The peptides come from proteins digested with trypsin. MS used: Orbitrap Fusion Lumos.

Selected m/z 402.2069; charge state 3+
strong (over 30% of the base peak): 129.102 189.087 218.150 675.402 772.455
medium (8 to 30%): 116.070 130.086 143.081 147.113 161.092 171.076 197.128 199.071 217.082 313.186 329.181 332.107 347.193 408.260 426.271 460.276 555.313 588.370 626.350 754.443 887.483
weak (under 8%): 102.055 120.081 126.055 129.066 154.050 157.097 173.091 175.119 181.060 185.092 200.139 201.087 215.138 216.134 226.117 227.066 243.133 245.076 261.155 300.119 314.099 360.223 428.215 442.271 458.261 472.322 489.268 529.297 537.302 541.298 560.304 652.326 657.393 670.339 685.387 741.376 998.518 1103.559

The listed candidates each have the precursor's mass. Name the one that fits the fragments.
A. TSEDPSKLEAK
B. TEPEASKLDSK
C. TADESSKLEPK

A
Matched b and y ion counts: 10 for A, 2 for B and 3 for C.

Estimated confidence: secure, 99%
Marked peaks: Imm-E at 102.055; y1-H2O+ at 129.102; y1-NH3+ at 130.086; y1+ at 147.113; int PS-CO at 157.097; a2+ at 161.092; b2-H2O+ at 171.076; int EA-CO at 173.091; int PS at 185.092; b2+ at 189.087; int SE-H2O at 199.071; y2-H2O+ at 200.139; int EA at 201.087; int LE-CO at 215.138; int SK at 216.134; int SE at 217.082; y2+ at 218.150; int ED-H2O at 227.066; int LE at 243.133; int ED at 245.076; b3-H2O+ at 300.119; int PSK at 313.186; int SED-H2O at 314.099; y3-H2O+ at 329.181; int SED at 332.107; y3+ at 347.193; int PSKL at 426.271; int DPSK at 428.215; int SKLE at 458.261; y4+ at 460.276; int PSKLE at 555.313; y5+ at 588.370; int PSKLEA at 626.350; y6-H2O+ at 657.393; y6+ at 675.402; y7-H2O+ at 754.443; y7+ at 772.455; y8+ at 887.483; y9-H2O+ at 998.518; y10+ at 1103.559